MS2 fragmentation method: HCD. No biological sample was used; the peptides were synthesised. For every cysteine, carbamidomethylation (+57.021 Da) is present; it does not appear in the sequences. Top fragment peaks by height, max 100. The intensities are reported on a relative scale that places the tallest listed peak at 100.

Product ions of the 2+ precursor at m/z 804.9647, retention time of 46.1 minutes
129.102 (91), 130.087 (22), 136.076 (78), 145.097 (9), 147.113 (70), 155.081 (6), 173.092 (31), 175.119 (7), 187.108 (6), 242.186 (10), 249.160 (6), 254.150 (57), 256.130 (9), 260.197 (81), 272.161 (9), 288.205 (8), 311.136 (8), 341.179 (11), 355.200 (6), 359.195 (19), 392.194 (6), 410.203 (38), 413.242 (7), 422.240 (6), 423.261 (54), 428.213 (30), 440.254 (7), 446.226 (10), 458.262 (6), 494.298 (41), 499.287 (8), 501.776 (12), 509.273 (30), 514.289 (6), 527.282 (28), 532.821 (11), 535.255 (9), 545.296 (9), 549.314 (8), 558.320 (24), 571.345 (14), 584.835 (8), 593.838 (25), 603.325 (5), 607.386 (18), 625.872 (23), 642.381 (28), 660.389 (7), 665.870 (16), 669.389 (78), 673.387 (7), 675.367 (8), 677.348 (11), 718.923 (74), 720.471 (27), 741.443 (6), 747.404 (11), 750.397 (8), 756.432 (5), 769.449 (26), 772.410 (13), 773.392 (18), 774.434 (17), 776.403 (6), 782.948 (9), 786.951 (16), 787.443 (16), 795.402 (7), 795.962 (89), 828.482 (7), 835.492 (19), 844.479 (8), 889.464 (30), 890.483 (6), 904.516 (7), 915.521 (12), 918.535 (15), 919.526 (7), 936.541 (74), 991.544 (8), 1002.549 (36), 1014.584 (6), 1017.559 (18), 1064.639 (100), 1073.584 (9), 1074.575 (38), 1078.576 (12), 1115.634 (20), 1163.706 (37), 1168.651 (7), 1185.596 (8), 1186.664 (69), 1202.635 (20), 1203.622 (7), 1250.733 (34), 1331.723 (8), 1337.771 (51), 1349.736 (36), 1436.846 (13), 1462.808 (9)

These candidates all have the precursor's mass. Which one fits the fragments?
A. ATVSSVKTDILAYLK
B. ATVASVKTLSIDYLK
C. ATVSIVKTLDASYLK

(A)

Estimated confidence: 99%
Peak annotations: {"129.102": "y1-H2O", "130.087": "y1-NH3", "136.076": "imm Y", "145.097": "a2", "147.113": "y1", "155.081": "b2-H2O", "173.092": "b2", "187.108": "VS internal", "242.186": "y2-H2O", "254.150": "b3-H2O", "260.197": "y2", "272.161": "b3", "341.179": "b4-H2O", "359.195": "b4", "413.242": "DILA internal", "423.261": "y3", "428.213": "b5-H2O", "446.226": "b5", "458.262": "KTDI internal", "494.298": "y4", "501.776": "b10++", "527.282": "b6-H2O", "532.821": "y9++", "545.296": "b6", "549.314": "b11-H2O++", "558.320": "b11++", "584.835": "b12-H2O++", "593.838": "b12++", "607.386": "y5", "625.872": "y11++", "660.389": "y12-H2O++", "669.389": "y12++", "673.387": "b7", "675.367": "b13++", "718.923": "y13++", "720.471": "y6", "756.432": "b8-H2O", "769.449": "y14++", "774.434": "b8", "795.962": "precursor-H2O++", "835.492": "y7", "889.464": "b9", "918.535": "y8-H2O", "936.541": "y8", "1002.549": "b10", "1064.639": "y9", "1115.634": "b11", "1163.706": "y10", "1168.651": "b12-H2O", "1186.664": "b12", "1250.733": "y11", "1331.723": "b13-H2O", "1337.771": "y12", "1349.736": "b13", "1436.846": "y13", "1462.808": "b14"}